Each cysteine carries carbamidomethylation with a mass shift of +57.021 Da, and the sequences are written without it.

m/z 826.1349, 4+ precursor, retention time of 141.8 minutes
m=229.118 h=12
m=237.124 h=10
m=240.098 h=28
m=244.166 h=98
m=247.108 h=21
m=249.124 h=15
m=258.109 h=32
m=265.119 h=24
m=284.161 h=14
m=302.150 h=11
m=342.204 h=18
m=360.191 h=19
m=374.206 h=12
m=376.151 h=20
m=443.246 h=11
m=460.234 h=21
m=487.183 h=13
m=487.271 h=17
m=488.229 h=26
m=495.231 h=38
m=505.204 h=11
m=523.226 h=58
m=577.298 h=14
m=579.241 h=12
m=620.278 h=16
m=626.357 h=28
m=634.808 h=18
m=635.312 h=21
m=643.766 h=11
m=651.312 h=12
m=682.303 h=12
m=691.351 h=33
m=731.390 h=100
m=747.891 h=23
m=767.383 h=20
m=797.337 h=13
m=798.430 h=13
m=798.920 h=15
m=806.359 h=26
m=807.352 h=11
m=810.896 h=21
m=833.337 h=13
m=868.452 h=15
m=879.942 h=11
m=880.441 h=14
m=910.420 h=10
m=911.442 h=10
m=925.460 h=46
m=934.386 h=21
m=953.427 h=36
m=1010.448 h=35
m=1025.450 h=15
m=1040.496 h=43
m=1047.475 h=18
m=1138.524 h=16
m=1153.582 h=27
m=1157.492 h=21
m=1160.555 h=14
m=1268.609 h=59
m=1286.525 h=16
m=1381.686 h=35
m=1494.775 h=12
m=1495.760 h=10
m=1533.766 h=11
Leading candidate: AADQHPWFGM[Oxidation]EQEYTLLDIDGHPFGWPK
Reliability: secure
Other contenders: none
Modified residues: oxidation on M10
Precursor mass error: +3.9 ppm
Matched intensity: 71%
Cleavages seen: 19 of 27
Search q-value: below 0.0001
Protein: Glutamine synthetase (gln-3, Q9U307)
Residues: 129-156
Residues the ladder does not order: A1-D3, Q4-H5, Q12-E13, Y14-T15, P23-F24, G25-W26, P27-K28
Assignments:
y6 731.390
y2 244.166
y11 1268.609
b5 523.226
y8 925.460
y9 1040.496
a5 495.231
b8 953.427
y12 1381.686
b9 1010.448
y12^2 691.351
b3 258.109
b3-18 240.098
y10 1153.582
internal-PWFG 488.229
b7 806.359
internal-YT 265.119
y13^2 747.891
b10 1157.492
y11^2 isotope 635.312
internal-YT-18 247.108
y11^2 634.808
internal-LLD 342.204
y4 487.271
b11 1286.525
b6 620.278
y7 868.452
y15^2 isotope 880.441
y10^2 577.298
y13 1494.775
b10^2 579.241
internal-LD 229.118
b11^2 643.766
y15^2 879.942
internal-PFG 302.150
internal-YT-28 237.124

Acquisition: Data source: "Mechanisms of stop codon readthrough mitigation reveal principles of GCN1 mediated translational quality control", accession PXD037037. The study's record names Caenorhabditis elegans and Homo sapiens. Peptides were produced with trypsin as the protease. Measured on Q Exactive HF (HCD).